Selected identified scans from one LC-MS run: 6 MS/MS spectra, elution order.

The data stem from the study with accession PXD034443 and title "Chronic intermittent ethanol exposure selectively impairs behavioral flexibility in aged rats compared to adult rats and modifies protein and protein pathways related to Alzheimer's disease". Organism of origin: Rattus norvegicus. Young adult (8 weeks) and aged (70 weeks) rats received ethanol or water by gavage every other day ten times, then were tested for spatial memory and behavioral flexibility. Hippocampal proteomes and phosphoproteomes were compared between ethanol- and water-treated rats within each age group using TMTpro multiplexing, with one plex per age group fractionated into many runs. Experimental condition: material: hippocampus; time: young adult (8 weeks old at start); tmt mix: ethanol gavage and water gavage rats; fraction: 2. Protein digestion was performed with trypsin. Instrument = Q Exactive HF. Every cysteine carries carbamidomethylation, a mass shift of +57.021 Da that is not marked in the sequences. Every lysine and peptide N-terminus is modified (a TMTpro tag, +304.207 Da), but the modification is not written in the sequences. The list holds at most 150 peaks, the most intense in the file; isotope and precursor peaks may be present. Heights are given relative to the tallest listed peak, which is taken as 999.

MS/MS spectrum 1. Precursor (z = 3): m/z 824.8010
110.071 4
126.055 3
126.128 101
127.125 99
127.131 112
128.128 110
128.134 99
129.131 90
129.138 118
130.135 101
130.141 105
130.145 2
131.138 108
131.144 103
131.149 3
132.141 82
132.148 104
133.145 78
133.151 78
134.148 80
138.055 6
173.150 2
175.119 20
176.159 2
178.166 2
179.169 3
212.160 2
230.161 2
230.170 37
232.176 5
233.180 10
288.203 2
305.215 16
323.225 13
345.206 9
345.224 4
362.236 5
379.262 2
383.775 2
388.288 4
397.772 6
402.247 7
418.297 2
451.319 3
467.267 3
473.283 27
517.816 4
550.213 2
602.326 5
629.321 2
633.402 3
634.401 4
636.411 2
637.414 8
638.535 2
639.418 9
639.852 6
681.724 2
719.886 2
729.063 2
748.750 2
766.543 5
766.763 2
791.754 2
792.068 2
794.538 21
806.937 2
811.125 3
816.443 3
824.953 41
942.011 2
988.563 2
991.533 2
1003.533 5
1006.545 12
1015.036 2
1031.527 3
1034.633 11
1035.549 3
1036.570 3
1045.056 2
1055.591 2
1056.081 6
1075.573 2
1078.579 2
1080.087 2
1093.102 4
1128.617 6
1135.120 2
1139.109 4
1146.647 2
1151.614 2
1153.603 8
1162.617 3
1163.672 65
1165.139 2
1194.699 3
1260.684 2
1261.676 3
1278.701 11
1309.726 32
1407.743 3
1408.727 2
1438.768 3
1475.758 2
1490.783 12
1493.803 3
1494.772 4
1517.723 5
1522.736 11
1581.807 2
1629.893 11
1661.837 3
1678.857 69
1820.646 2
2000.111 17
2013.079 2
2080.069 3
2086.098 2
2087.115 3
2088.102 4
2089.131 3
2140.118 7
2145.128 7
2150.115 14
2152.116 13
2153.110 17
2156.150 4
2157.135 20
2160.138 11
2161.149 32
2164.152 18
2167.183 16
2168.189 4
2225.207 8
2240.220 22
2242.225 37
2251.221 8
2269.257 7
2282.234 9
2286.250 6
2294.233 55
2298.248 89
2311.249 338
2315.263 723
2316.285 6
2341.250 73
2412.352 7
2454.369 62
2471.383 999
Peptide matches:
#1 GKPSSEDEKEAGGLR [0.90]
Calculated mass: 2471.3802 Da
Error: +0.4 ppm
Matched intensity: 40%
Backbone bonds with an ion: 14 of 14
Interpreted peaks:
126.13  reporter ion
127.13  reporter ion
127.13  reporter ion
128.13  reporter ion
128.13  reporter ion
129.13  reporter ion
129.14  reporter ion
130.14  reporter ion
130.14  reporter ion
130.15  reporter ion
131.14  reporter ion
131.14  reporter ion
131.15  reporter ion
132.14  reporter ion
132.15  reporter ion
133.15  reporter ion
133.15  reporter ion
134.15  reporter ion
175.12  y1
288.20  y2
305.22  tag ion
345.22  y3
362.24  b1
397.77  b2++
402.25  y4
473.28  y5
517.82  y7++
602.33  y6
639.85  y9++
719.89  b8++
766.54  a2
794.54  b2
1034.63  y7
1055.59  b12-H2O++
1056.08  y14++
1093.10  b13++
1146.65  y8-NH3
1163.67  y8
1194.70  b6
1260.68  y9-H2O
1261.68  y9-NH3
1278.70  y9
1309.73  b7
1407.74  y10
1438.77  b8
1494.77  y11
1581.81  y12
1661.84  y13-NH3
1678.86  y13
2000.11  b10
2167.18  b13-H2O
2168.19  b13-H2O iso1

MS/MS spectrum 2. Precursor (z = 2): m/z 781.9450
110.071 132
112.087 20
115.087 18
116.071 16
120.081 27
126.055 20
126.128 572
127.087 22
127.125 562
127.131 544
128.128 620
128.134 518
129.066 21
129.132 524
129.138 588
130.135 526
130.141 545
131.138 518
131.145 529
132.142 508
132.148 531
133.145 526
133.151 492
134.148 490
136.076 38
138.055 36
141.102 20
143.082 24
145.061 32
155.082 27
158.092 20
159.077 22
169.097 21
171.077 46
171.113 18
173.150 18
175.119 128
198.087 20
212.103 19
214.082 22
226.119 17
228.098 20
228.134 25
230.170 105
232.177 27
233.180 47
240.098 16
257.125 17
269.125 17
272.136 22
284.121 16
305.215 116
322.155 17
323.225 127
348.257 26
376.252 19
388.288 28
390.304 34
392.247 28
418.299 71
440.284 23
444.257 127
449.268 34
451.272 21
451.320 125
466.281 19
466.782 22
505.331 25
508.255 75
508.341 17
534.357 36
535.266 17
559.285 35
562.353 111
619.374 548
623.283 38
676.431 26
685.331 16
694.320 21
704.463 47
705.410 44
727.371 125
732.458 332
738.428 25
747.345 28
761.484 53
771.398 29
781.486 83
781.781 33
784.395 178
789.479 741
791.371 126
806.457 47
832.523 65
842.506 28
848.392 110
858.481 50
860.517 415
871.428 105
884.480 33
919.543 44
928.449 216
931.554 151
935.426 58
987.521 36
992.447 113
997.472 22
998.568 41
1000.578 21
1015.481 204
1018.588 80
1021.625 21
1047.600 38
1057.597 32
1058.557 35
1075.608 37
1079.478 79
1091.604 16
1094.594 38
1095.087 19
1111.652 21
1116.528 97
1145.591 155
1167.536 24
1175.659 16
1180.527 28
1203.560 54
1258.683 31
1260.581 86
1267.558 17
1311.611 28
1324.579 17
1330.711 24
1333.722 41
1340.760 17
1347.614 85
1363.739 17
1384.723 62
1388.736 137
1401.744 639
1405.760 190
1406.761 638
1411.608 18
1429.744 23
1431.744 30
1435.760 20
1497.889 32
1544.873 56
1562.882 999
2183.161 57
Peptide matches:
#1 LSAETLQQVNR [0.90]
Calculated mass: 1561.8749 Da
Error: +0.4 ppm
Matched intensity: 55%
Backbone bonds with an ion: 9 of 10
Interpreted peaks:
112.09  Imm-R-NH3
126.13  reporter ion
127.13  reporter ion
127.13  reporter ion
128.13  reporter ion
128.13  reporter ion
129.13  reporter ion
129.14  reporter ion
130.14  reporter ion
130.14  reporter ion
131.14  reporter ion
131.15  reporter ion
132.14  reporter ion
132.15  reporter ion
133.15  reporter ion
133.15  reporter ion
134.15  reporter ion
158.09  y1-NH3
175.12  y1
272.14  y2-NH3
305.22  tag ion
390.30  a1
418.30  b1
505.33  b2
705.41  b4
806.46  b5
858.48  y7
919.54  b6
987.52  y8
1047.60  b7
1058.56  y9
1145.59  y10
1175.66  b8
1562.88  prec

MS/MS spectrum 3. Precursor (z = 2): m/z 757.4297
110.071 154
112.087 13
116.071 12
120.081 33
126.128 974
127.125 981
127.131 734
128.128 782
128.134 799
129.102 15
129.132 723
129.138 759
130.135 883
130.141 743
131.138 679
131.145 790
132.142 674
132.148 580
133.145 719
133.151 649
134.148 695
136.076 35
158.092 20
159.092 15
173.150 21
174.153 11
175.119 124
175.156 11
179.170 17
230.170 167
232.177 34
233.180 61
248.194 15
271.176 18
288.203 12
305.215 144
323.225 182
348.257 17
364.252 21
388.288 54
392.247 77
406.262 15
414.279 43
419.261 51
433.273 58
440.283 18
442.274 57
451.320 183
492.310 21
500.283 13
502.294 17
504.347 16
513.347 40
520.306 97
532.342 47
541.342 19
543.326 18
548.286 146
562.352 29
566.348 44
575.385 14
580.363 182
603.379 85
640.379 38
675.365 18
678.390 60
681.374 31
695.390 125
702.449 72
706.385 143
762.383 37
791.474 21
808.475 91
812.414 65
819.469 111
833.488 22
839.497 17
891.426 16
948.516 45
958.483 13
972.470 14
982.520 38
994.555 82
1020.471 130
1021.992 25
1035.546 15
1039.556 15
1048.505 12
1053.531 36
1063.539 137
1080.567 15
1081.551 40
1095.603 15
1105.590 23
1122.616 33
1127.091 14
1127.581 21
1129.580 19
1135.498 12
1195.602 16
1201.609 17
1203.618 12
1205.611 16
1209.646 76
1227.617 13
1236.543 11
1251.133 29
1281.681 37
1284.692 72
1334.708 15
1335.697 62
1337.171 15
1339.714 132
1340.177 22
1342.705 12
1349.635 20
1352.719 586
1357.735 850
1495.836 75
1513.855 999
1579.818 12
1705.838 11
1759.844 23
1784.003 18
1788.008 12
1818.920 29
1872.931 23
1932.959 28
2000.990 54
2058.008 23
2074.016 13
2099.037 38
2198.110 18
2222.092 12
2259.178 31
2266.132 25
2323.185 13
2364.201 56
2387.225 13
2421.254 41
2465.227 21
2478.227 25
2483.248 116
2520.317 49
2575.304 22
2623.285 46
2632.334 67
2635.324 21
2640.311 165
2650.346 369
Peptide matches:
#1 NLAVMDDK [0.90]
Calculated mass: 1512.8467 Da
Error: -1.2 ppm
Matched intensity: 68%
Backbone bonds with an ion: 7 of 7
Interpreted peaks:
126.13  reporter ion
127.13  reporter ion
127.13  reporter ion
128.13  reporter ion
128.13  reporter ion
129.13  reporter ion
129.14  reporter ion
130.14  reporter ion
130.14  reporter ion
131.14  reporter ion
131.15  reporter ion
132.14  reporter ion
132.15  reporter ion
133.15  reporter ion
133.15  reporter ion
134.15  reporter ion
305.22  tag ion
419.26  b1
451.32  y1
504.35  a2
532.34  b2
566.35  y2
575.39  a3
603.38  b3
681.37  y3
702.45  b4
812.41  y4
833.49  b5
948.52  b6
982.52  y6
1035.55  a7
1063.54  b7
1095.60  y7
1513.86  prec

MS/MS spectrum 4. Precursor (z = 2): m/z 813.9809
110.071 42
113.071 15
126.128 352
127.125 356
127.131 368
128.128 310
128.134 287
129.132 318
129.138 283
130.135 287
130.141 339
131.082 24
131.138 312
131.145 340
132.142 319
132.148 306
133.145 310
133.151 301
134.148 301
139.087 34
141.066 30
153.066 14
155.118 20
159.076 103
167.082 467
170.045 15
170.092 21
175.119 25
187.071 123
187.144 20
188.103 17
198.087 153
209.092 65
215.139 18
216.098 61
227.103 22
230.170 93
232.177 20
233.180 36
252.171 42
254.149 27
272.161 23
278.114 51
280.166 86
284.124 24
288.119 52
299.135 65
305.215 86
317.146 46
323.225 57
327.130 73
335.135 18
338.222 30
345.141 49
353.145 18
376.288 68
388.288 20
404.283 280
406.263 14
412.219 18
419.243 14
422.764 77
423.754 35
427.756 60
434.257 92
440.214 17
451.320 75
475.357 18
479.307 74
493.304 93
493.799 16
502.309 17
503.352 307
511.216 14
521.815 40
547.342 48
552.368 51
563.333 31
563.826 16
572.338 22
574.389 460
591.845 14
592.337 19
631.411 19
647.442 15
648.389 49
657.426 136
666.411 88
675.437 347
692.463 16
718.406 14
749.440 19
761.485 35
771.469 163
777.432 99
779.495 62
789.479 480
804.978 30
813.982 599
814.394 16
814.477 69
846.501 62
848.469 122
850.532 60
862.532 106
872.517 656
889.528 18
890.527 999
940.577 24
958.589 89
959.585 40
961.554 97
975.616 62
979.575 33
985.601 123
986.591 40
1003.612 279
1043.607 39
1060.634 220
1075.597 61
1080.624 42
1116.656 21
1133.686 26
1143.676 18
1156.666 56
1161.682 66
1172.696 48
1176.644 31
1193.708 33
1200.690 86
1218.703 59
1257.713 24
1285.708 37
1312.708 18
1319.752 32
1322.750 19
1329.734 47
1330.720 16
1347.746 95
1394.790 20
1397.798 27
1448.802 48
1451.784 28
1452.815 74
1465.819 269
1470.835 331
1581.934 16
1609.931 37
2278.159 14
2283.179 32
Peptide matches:
#1 ELTEALNTK [0.90]
Calculated mass: 1625.9485 Da
Error: -0.8 ppm
Matched intensity: 43%
Backbone bonds with an ion: 8 of 8
Interpreted peaks:
126.13  reporter ion
127.13  reporter ion
127.13  reporter ion
128.13  reporter ion
128.13  reporter ion
129.13  reporter ion
129.14  reporter ion
130.14  reporter ion
130.14  reporter ion
131.14  reporter ion
131.15  reporter ion
132.14  reporter ion
132.15  reporter ion
133.15  reporter ion
133.15  reporter ion
134.15  reporter ion
305.22  tag ion
406.26  a1
434.26  b1
451.32  y1
547.34  b2
552.37  y2
648.39  b3
666.41  y3
749.44  a4
761.49  y4-H2O
777.43  b4
779.50  y4
804.98  prec-H2O++
813.98  prec++
814.48  prec++ iso1
848.47  b5
850.53  y5
961.55  b6
979.58  y6
1075.60  b7
1080.62  y7
1176.64  b8
1193.71  y8

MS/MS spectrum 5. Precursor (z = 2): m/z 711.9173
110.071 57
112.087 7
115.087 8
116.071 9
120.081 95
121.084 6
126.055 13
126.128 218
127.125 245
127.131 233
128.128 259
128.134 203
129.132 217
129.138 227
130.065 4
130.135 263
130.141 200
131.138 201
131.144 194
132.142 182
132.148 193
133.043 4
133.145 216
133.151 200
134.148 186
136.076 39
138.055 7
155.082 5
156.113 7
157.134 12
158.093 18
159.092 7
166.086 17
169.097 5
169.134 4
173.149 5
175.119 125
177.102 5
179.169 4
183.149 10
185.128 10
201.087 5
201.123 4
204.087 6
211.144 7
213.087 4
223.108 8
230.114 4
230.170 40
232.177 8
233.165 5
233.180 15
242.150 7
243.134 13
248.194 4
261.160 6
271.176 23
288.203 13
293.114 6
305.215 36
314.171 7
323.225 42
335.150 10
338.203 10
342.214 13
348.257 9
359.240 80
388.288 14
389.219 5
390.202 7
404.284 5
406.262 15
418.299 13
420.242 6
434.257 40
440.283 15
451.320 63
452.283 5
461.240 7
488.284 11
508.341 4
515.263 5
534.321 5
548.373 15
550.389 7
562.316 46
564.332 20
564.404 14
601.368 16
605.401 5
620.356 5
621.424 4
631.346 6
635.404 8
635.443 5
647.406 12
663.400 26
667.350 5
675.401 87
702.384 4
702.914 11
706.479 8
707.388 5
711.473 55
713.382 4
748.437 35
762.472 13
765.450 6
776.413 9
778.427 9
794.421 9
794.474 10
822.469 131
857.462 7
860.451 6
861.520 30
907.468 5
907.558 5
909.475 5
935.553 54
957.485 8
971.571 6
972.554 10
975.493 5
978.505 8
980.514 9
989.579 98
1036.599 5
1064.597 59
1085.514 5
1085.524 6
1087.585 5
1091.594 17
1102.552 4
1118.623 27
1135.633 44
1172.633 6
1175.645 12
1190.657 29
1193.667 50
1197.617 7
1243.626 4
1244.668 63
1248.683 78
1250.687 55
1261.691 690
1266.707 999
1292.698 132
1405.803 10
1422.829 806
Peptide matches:
#1 EQLFLEAIR [0.99]
Calculated mass: 1421.8203 Da
Error: -0.2 ppm
Matched intensity: 64%
Backbone bonds with an ion: 8 of 8
Interpreted peaks:
112.09  Imm-R-NH3
120.08  Imm-F
121.08  Imm-F iso1
126.13  reporter ion
127.13  reporter ion
127.13  reporter ion
128.13  reporter ion
128.13  reporter ion
129.13  reporter ion
129.14  reporter ion
130.14  reporter ion
130.14  reporter ion
131.14  reporter ion
131.14  reporter ion
132.14  reporter ion
132.15  reporter ion
133.15  reporter ion
133.15  reporter ion
134.15  reporter ion
158.09  y1-NH3
175.12  y1
271.18  y2-NH3
288.20  y2
305.22  tag ion
314.17  int LEA
342.21  y3-NH3
359.24  y3
389.22  int QLF
390.20  int FLE
406.26  a1
434.26  b1
461.24  int FLEA
488.28  y4
534.32  a2
562.32  b2
601.37  y5
647.41  a3
675.40  b3
702.91  prec-H2O++
748.44  y6
794.47  a4
822.47  b4
861.52  y7
907.56  a5
935.55  b5
971.57  y8-H2O
972.55  y8-NH3
989.58  y8
1036.60  a6
1064.60  b6
1135.63  b7
1422.83  prec

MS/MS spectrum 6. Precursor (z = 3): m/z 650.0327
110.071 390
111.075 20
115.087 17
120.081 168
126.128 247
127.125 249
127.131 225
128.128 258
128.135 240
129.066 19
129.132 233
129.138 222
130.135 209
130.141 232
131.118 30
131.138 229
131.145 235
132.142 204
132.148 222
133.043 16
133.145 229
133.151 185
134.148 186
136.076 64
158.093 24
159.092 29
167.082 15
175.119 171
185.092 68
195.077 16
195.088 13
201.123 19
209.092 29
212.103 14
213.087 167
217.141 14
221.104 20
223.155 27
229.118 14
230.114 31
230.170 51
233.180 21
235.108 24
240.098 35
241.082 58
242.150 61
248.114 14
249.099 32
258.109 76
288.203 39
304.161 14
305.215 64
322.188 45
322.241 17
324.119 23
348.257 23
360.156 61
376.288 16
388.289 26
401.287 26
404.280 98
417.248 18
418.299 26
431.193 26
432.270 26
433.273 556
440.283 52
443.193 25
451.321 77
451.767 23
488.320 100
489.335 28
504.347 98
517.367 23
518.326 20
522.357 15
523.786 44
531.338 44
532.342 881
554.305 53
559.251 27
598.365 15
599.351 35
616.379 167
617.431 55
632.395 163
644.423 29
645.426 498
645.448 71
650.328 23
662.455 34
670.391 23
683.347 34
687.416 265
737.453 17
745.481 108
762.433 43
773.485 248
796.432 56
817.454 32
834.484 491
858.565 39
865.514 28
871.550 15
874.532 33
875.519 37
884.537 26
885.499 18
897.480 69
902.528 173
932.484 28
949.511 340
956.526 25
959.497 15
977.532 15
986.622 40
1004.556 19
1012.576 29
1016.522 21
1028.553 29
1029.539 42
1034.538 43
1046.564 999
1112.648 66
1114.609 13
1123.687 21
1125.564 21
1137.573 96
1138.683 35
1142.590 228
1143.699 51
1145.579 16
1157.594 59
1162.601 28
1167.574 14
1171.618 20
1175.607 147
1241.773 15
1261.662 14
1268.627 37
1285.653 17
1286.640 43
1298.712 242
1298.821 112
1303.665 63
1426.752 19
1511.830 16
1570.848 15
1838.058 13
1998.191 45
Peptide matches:
#1 QVLQEPDFAQSLLR [0.99]
Calculated mass: 1947.0750 Da
Error: +0.6 ppm
Matched intensity: 73%
Backbone bonds with an ion: 13 of 13
Interpreted peaks:
120.08  Imm-F
126.13  reporter ion
127.13  reporter ion
127.13  reporter ion
128.13  reporter ion
128.14  reporter ion
129.13  reporter ion
129.14  reporter ion
130.14  reporter ion
130.14  reporter ion
131.14  reporter ion
131.15  reporter ion
132.14  reporter ion
132.15  reporter ion
133.15  reporter ion
133.15  reporter ion
134.15  reporter ion
158.09  y1-NH3
175.12  y1
185.09  int PD-CO
201.12  int SL
213.09  int PD
230.11  int QE-CO
240.10  int QE-H2O
242.15  int LQ
258.11  int QE
288.20  y2
305.22  tag ion
360.16  int PDF
401.29  y3
431.19  int PDFA
433.27  b1
488.32  y4
504.35  a2
523.79  y9++
532.34  b2
559.25  int PDFAQ
598.37  y5-H2O
599.35  y5-NH3
616.38  y5
617.43  a3
645.43  b3
670.39  y6-NH3
687.42  y6
773.49  b4
817.45  y7-NH3
834.48  y7
874.53  a5
885.50  b5-NH3
902.53  b5
932.48  y8-NH3
949.51  y8
1028.55  y9-H2O
1029.54  y9-NH3
1046.56  y9
1114.61  b7
1157.59  y10-H2O
1175.61  y10
1285.65  y11-H2O
1286.64  y11-NH3
1303.67  y11